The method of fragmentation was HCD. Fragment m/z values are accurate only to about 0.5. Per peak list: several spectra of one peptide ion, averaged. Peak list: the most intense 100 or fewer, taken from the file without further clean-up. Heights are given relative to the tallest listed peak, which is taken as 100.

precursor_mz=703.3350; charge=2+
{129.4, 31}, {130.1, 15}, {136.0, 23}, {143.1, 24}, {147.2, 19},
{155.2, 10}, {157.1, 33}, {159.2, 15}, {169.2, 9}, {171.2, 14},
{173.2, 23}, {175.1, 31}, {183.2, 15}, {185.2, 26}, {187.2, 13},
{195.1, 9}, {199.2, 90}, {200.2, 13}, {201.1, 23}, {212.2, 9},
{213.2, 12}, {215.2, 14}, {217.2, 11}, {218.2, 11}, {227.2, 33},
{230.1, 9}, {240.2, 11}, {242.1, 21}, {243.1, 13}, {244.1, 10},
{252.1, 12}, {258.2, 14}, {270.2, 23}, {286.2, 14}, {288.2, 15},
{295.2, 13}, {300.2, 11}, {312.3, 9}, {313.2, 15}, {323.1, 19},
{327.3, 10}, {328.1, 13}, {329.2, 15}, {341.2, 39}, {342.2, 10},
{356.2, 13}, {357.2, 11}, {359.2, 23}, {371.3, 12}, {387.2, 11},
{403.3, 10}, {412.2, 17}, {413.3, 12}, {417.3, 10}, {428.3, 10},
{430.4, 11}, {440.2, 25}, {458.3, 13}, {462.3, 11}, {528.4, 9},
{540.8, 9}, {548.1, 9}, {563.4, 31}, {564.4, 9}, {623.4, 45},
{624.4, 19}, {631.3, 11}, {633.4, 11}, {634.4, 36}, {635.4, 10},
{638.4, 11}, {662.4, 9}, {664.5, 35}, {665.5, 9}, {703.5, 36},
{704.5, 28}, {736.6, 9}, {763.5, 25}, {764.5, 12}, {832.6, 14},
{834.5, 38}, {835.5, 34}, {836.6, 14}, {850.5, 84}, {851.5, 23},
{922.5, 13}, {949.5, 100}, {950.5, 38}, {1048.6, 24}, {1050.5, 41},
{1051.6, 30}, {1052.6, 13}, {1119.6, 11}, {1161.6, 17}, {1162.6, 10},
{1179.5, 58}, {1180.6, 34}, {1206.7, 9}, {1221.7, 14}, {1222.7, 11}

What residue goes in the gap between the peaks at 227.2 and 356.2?
Delta = 129.0; match: glutamate (E) (residue mass 129.0).

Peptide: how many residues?
Length: 12 residues.

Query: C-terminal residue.
Residue: arginine (R).

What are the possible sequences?
LIETDAEAC(+57.02)LDR
Match confidence: 0.99

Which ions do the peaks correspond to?
y1-H2O (157.1) | y1 (175.1) | a2 (199.2) | b2 (227.2) | b3 (356.2) | y3 (403.3) | y4 (563.4) | y4 iso1 (564.4) | y5 (634.4) | y5 iso1 (635.4) | y6 (763.5) | y6 iso1 (764.5) | y7 (834.5) | y8 (949.5) | y8 iso1 (950.5) | y9 (1050.5) | y9 iso1 (1051.6) | y10-H2O (1161.6) | y10-H2O iso1 (1162.6) | y10 (1179.5) | y10 iso1 (1180.6)

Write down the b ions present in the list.
b2 and b3.

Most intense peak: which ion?
The peak at m/z 949.5 belongs to y8, i.e. the last 8 residues (DAEACLDR), charge 1+.

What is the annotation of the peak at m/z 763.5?
You are looking at y6 at m/z 763.5, which corresponds to the last 6 residues (EACLDR), charge 1+.